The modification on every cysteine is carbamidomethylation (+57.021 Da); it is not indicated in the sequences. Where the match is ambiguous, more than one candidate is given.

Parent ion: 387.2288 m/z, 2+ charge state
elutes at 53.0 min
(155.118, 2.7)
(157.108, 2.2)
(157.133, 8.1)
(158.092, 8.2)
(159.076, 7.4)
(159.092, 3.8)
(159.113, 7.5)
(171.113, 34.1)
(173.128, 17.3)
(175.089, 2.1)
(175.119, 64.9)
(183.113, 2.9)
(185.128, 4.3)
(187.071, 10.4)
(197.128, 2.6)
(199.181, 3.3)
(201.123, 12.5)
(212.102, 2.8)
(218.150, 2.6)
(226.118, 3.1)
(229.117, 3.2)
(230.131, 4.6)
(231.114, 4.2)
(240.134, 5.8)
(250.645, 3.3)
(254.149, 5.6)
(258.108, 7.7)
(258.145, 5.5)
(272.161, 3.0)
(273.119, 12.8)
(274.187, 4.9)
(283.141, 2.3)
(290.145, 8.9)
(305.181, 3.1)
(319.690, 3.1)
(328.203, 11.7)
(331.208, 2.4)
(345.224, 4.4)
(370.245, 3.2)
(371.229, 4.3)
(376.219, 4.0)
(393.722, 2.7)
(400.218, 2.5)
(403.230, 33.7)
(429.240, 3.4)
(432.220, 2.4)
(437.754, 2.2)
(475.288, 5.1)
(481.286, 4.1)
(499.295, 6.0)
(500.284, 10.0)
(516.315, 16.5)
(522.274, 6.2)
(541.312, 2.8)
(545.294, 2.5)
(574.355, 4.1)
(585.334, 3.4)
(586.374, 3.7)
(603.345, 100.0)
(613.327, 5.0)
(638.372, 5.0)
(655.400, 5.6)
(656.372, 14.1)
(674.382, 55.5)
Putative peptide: VASLLDR
Confidence in the match: near certain, 99%
Alternatives: none in contention
Modified residues: none | Formula: C33H60N10O11 | Theoretical neutral mass: 772.4443 Da | Intensity explained: 69% | Bonds covered: 6 of 6 | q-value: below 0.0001 | Neutral mass: 772.443 Da | Stretches of unproven order: none
Peak assignments:
  603.35 y5
  175.12 y1
  674.38 y6
  171.11 b2
  403.23 y3
  173.13 internal-SL-CO
  516.32 y4
  656.37 y6-H2O
  273.12 y2-NH3
  201.12 internal-SL
  290.15 y2
  158.09 y1-NH3
  159.08 internal-AS
  240.13 b3-H2O
  254.15 internal-ASL-H2O
  258.15 b3
  371.23 b4
  585.33 y5-H2O
  229.12 internal-LD
  272.16 internal-ASL
  183.11 internal-SL-H2O
  157.11 y1-H2O

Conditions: The study covers Alteromonas macleodii and Ruegeria pomeroyi DSS-3. Conditions of this sample: strain: DSS-3; material: cells; medium: glucose + acetate. Digested with trypsin. MS used: Orbitrap Fusion.